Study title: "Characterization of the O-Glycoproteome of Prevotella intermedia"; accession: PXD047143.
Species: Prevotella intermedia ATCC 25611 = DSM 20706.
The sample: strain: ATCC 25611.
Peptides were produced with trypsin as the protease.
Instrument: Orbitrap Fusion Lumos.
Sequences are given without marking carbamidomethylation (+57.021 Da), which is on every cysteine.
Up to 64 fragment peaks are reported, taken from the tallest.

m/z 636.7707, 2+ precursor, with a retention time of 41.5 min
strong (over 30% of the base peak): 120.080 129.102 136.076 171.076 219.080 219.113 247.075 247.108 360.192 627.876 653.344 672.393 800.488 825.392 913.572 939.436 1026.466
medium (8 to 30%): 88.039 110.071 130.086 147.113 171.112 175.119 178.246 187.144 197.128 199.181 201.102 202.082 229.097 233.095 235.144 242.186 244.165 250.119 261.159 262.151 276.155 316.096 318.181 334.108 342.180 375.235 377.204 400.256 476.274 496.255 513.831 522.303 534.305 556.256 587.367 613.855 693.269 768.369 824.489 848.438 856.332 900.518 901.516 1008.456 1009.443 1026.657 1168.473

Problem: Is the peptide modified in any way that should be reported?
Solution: Modifications to report: none.

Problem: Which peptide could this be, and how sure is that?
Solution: DMSNGDMFLSR, very high

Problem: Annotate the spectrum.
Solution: 88.039 a1+, 120.080 imm F, 175.119 y1+, 219.080 a2+, 247.075 b2+, 262.151 y2+, 316.096 b3-H2O+, 334.108 b3+, 375.235 y3+, 522.303 y4+, 653.344 y5+, 768.369 y6+, 825.392 y7+, 939.436 y8+, 1008.456 y9-H2O+, 1009.443 y9-NH3+, 1026.466 y9+